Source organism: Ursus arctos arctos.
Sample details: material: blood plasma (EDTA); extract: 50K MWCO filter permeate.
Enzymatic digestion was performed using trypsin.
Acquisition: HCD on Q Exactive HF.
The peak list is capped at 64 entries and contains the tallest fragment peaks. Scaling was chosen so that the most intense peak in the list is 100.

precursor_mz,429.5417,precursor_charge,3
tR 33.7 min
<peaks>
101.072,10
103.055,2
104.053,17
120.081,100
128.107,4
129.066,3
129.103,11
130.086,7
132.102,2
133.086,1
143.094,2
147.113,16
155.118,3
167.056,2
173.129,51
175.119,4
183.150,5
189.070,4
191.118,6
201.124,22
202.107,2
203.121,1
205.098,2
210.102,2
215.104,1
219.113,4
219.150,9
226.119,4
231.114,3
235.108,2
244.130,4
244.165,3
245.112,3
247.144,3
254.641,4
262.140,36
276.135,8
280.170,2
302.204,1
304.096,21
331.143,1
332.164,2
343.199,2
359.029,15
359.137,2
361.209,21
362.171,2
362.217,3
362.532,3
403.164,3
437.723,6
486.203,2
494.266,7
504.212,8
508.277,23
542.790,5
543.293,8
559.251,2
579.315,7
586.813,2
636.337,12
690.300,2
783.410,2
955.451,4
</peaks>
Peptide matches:
* TVMGDFGAFVDK	99%
Mods: none
Calculated monoisotopic mass: 1285.6013 Da
Precursor mass error: +1.5 ppm
Precursor neutral mass: 1285.603 Da
Residues whose order the peaks leave open: T1-V2, G4-D5
Interpreted peaks:
<peaks>
101.072,10 [int. GA-CO]
103.055,2 [unknown]
104.053,17 [imm(M)]
120.081,100 [imm(F)]
128.107,4 [unknown]
129.066,3 [int. GA]
129.103,11 [y1-H2O]
130.086,7 [y1-NH3]
132.102,2 [unknown]
133.086,1 [unknown]
143.094,2 [unknown]
147.113,16 [y1]
155.118,3 [unknown]
167.056,2 [unknown]
173.129,51 [a2]
175.119,4 [unknown]
183.150,5 [unknown]
189.070,4 [int. MG]
191.118,6 [int. AF-CO]
201.124,22 [b2]
202.107,2 [unknown]
203.121,1 [int. VM-CO]
205.098,2 [int. FG]
210.102,2 [unknown]
215.104,1 [int. VD]
219.113,4 [int. AF]
219.150,9 [int. FV-CO]
226.119,4 [unknown]
231.114,3 [int. VM]
235.108,2 [unknown]
244.130,4 [y2-H2O]
244.165,3 [unknown]
245.112,3 [y2-NH3]
247.144,3 [int. FV]
254.641,4 [y4²⁺]
262.140,36 [y2]
276.135,8 [int. FGA]
280.170,2 [unknown]
302.204,1 [unknown]
304.096,21 [int. MGD]
331.143,1 [unknown]
332.164,2 [b3]
343.199,2 [y3-H2O]
359.029,15 [unknown]
359.137,2 [unknown]
361.209,21 [y3]
362.171,2 [int. FVD]
362.217,3 [unknown]
362.532,3 [unknown]
403.164,3 [int. VMGD]
437.723,6 [unknown]
486.203,2 [b5-H2O]
494.266,7 [unknown]
504.212,8 [b5]
508.277,23 [y4]
542.790,5 [unknown]
543.293,8 [unknown]
559.251,2 [unknown]
579.315,7 [y5]
586.813,2 [unknown]
636.337,12 [y6]
690.300,2 [b7-H2O]
783.410,2 [y7]
955.451,4 [y9]
</peaks>